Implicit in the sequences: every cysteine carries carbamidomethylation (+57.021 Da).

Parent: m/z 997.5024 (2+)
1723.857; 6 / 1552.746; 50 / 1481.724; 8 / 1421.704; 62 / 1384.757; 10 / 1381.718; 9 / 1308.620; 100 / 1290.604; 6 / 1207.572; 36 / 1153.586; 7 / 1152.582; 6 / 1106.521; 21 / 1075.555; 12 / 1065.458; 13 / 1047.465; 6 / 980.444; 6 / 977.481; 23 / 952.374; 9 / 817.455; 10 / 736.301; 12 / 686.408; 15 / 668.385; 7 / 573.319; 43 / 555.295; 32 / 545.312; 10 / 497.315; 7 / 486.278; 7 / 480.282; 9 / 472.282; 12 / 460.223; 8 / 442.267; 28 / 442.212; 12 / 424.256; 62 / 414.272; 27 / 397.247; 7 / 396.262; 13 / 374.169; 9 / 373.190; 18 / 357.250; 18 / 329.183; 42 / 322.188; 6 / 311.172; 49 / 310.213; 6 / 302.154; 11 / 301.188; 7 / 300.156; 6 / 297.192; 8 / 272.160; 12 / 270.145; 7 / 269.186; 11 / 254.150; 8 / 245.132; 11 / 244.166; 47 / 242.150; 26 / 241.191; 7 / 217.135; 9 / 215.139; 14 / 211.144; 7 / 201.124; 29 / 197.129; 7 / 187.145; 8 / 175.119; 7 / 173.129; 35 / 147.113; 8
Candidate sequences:
#1 SIAGLMITTECMITDLPK, probability 99%
Calculated monoisotopic mass: 1992.9934 Da
Explained intensity: 59%
Backbone bonds with an ion: 12 of 17
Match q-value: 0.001
Protein match: Chaperonin GroEL (groEL, Q7MAZ7)
Protein positions: 509-526
Organism: Photorhabdus laumondii
Observed mass: 1992.990 Da
Stretches of unproven order: S1-I2, M6-T8, M12-T14
What each peak is: {"147.113": "y1+", "173.129": "a2+", "187.145": "internal-IT-CO", "197.129": "internal-IT-H2O", "201.124": "b2+", "211.144": "internal-LP", "215.139": "internal-IT", "217.135": "internal-LM-CO", "242.150": "internal-IAG", "244.166": "y2+", "245.132": "internal-LM", "254.150": "b3-H2O+", "272.160": "b3+", "301.188": "a4+", "302.154": "internal-GLM", "311.172": "b4-H2O+", "329.183": "b4+", "357.250": "y3+", "373.190": "internal-AGLM", "414.272": "a5+", "424.256": "b5-H2O+", "442.267": "b5+", "472.282": "y4+", "555.295": "b6-H2O+", "668.385": "b7-H2O+", "817.455": "y7+", "977.481": "y8+", "1106.521": "y9+", "1207.572": "y10+", "1290.604": "b12-H2O+", "1552.746": "y13+"}

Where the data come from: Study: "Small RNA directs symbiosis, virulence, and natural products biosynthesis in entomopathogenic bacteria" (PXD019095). Organism: Photorhabdus laumondii. Proteins were subjected to digestion with trypsin. Instrument = Q Exactive.